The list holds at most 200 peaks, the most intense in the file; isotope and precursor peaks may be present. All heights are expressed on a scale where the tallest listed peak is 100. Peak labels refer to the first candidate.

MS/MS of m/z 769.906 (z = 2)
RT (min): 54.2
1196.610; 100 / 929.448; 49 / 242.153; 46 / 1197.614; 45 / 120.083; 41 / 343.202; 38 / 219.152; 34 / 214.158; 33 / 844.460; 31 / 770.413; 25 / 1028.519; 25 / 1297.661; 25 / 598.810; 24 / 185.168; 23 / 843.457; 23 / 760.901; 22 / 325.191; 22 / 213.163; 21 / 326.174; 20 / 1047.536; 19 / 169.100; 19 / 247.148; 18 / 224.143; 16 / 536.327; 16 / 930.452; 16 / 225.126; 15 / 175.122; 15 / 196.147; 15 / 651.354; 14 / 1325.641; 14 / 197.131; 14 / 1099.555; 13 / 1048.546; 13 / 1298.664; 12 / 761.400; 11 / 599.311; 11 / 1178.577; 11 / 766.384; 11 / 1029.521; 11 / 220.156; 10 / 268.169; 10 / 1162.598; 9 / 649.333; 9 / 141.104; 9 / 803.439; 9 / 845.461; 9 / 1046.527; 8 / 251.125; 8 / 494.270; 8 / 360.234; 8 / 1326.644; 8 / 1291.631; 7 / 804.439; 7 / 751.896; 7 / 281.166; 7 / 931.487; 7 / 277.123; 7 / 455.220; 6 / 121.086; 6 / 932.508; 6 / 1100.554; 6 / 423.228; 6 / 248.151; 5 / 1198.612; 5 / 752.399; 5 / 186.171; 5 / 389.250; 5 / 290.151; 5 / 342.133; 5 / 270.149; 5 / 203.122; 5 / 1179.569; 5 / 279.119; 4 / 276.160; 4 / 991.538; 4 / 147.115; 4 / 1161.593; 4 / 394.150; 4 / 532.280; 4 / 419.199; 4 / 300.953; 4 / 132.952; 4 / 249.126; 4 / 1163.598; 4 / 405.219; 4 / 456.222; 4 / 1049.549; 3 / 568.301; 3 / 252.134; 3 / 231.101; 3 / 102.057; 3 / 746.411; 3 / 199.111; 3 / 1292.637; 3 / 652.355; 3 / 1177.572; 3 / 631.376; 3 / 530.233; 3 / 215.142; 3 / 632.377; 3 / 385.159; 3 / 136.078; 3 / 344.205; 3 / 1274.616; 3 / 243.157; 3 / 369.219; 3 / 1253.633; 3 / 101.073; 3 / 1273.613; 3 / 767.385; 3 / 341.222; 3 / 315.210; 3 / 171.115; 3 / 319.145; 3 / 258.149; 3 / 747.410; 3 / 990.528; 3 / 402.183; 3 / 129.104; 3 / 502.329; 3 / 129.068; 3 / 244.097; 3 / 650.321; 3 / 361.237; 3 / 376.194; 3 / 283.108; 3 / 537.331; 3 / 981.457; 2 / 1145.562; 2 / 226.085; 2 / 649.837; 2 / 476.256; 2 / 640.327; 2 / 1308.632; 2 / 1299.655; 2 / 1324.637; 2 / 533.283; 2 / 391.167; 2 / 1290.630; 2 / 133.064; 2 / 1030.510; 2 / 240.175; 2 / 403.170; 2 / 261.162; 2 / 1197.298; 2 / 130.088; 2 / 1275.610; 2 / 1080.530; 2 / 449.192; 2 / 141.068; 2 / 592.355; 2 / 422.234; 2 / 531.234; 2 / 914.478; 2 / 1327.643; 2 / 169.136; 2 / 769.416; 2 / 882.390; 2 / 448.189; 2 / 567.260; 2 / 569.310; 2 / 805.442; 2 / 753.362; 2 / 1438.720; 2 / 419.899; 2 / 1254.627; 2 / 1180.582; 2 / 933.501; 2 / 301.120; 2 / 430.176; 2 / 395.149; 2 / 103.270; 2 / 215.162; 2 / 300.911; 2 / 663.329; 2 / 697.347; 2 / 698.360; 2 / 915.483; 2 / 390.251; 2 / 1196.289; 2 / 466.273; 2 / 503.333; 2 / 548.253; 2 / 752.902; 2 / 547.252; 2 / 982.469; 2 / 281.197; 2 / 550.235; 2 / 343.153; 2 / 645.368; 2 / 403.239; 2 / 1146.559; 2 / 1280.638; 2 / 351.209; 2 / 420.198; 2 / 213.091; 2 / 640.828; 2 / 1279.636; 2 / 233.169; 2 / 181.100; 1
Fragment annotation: y10 (1196.61), y7 (929.45), b2 (242.15), y10 M+1 (1197.61), imm F (120.08), b3 (343.20), a2 (214.16), y8 (1028.52), y11 (1297.66), y10^2+ (598.81), parent-18^2+ (760.90), b3-18 (325.19), b3-17 (326.17), internal PA (169.10), b2-18 (224.14), y4 (536.33), y7 M+1 (930.45), b2-17 (225.13), y1 (175.12), y5 (651.35), internal LT-18 (197.13), y9 (1099.56), y11 M+1 (1298.66), parent-18^2+ M+1 (761.40), y10^2+ M+1 (599.31), y6 (766.38), y8 M+1 (1029.52), internal PAV (268.17), y11^2+ (649.33), internal PA-28 (141.10), b5-17 (494.27), imm F M+1 (121.09), y9 M+1 (1100.55), b4-17 (423.23), y10 M+2 (1198.61), internal TPA (270.15), internal FT (249.13), internal TP (199.11), y5 M+1 (652.36), internal LT (215.14), imm Y (136.08), b3 M+1 (344.21), b2 M+1 (243.16), internal TPAV (369.22), a1 (101.07), y6 M+1 (767.39), a3 (315.21), internal AV (171.12), y4 M+1 (537.33), y11^2+ M+1 (649.84), y11-18^2+ (640.33), b6-18 (592.36), a2 M+1 (215.16), y11-17 (1280.64), y11-18^2+ M+1 (640.83), internal TP-18 (181.10)
Sequence: QLTPAVYDDFTIR - almost certain
Modified residues: none; Molecular formula: C70H107N17O22; Calculated mass: 1537.7777 Da; Bond coverage: 9 of 12; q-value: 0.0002; Protein: Glutamate-1-semialdehyde 2,1-aminomutase (hemL, A0A1D2KDS5); Organism: Brochothrix thermosphacta; Neutral mass: 1537.797 Da
Further peaks fit a co-eluting peptide: VFENGFPDELIEK, 2+, precursor 768.90. Ions: y1 (147.12), b2 (247.15), y2 (276.16), b3 (376.19), y4 (502.33), y5 (631.38), y7 (843.46), y8 (990.53), y10 (1161.59), y11 (1290.63)

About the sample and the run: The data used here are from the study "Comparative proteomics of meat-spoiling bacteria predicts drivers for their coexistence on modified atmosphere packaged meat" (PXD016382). Conditions of this sample: material: bacterial cells; medium: meat simulation medium; time: exponential growth phase. Digestion was done with trypsin. Run on Q Exactive HF-X, fragmented with HCD.